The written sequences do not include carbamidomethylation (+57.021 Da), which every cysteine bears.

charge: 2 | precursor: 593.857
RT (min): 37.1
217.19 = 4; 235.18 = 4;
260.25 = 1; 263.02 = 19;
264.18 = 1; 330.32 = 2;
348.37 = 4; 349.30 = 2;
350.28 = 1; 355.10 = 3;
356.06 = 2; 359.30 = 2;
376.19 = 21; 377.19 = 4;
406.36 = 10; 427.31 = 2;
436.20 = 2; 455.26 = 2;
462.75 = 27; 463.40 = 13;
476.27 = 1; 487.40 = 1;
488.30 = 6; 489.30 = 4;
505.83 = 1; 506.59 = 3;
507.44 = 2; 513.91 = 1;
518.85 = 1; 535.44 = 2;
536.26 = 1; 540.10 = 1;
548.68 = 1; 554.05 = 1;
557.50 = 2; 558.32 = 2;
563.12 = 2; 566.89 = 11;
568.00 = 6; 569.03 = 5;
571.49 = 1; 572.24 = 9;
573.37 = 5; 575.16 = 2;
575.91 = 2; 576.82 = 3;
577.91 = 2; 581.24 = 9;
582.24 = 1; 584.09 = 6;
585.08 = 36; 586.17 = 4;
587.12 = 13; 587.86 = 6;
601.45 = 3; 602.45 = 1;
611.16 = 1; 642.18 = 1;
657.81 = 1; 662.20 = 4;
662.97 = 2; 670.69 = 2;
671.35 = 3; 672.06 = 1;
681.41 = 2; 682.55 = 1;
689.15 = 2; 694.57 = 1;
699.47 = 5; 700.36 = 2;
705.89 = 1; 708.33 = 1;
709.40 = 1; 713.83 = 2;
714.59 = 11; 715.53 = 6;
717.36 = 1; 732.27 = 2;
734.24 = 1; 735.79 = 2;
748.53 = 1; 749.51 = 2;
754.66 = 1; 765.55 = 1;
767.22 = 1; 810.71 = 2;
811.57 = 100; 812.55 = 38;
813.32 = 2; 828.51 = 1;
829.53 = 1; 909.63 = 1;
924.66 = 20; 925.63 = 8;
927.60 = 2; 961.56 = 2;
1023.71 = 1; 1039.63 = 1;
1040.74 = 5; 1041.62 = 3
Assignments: a2+ at 235.18; b2+ at 263.02; a3+ at 348.37; y3+ at 359.30; b3+ at 376.19; b3+ isotope at 377.19; y7++ at 406.36; y8++ at 462.75; y4+ at 488.30; precursor-H2O++ at 585.08; y5+ at 601.45; y5+ isotope at 602.45; b6+ at 699.47; b6+ isotope at 700.36; y6+ at 714.59; y6+ isotope at 715.53; y7+ at 811.57; y7+ isotope at 812.55; y8+ at 924.66; y8+ isotope at 925.63; b8+ at 927.60; b9+ at 1040.74; b9+ isotope at 1041.62
Assignment: FDLPIIEVIK (0.99)
Modified residues: none; Elemental formula: C58H95N11O15; Theoretical neutral mass: 1185.7009 Da; Matched intensity: 63%; Cleavages seen: 8 of 9; Protein: Leucine--tRNA ligase (leuS, A0ABT5UUW2); Order not shown by the fragments: F1-D2

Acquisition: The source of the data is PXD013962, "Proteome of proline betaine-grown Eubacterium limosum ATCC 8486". Derived from Eubacterium limosum. The proteins were cleaved with trypsin. Measurements were performed with Orbitrap Fusion as the instrument. The fragment scans are low resolution (about ±0.5 m/z).